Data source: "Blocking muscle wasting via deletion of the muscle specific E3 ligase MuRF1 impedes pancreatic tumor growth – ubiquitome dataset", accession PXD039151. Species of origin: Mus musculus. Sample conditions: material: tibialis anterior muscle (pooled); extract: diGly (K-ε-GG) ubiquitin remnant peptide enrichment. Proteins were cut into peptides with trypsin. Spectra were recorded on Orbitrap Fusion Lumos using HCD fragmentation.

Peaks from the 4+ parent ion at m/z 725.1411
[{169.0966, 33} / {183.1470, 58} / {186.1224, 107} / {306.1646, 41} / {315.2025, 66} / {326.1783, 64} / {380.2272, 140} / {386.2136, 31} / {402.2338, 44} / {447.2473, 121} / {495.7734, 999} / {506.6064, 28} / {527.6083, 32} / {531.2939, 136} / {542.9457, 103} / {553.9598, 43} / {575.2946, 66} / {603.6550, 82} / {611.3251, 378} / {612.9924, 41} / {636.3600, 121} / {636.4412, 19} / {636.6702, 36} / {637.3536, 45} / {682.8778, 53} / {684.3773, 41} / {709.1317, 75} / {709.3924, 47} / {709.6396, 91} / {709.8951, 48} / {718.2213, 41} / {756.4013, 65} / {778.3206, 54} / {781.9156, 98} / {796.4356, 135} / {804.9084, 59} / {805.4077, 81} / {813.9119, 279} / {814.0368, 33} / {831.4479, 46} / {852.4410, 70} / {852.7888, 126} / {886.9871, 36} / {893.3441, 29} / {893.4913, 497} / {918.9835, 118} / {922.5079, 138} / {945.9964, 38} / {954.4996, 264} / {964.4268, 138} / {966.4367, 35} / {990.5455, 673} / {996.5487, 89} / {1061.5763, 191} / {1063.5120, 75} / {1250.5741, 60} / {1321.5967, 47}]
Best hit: GTGKPSRPSKPTVAM(ox)DPIAPPGKPQNPR
Probability: 90%
Alternatives: -
Mods: oxidation on M15
Error: +0.4 ppm
Matched intensity: 76%
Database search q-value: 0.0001
Protein match: Titin (Ttn, A2ASS6)
Protein's organism: Mus musculus
Neutral mass: 2896.535 Da
Order taken from the database: G1-R7, P8-K10, P11-T12, V13-A14, G22-K23, P24-Q25, N26-R28
Interpreted peaks: y3 = 386.2136; y5 = 611.3251; y5++ = 306.1646; y7 = 796.4356; y8 = 893.4913; y8++ = 447.2473; y9 = 990.5455; y9++ = 495.7734; y10 = 1061.5763; y10++ = 531.2939; y12++ = 636.3600; y16++ = 852.4410; b7 = 684.3773; b10 = 996.5487; b14++ = 682.8778; b15++ = 756.4013; b16++ = 813.9119; b16+++ = 542.9457; b17+++ = 575.2946; b18++ = 918.9835; b18+++ = 612.9924; b19++ = 954.4996; b19+++ = 636.6702; b4-H2O = 326.1783; b16-H2O++ = 804.9084; b16-NH3++ = 805.4077; b19-NH3++ = 945.9964; internal AP = 169.0966; internal GK = 186.1224; internal PPGK = 380.2272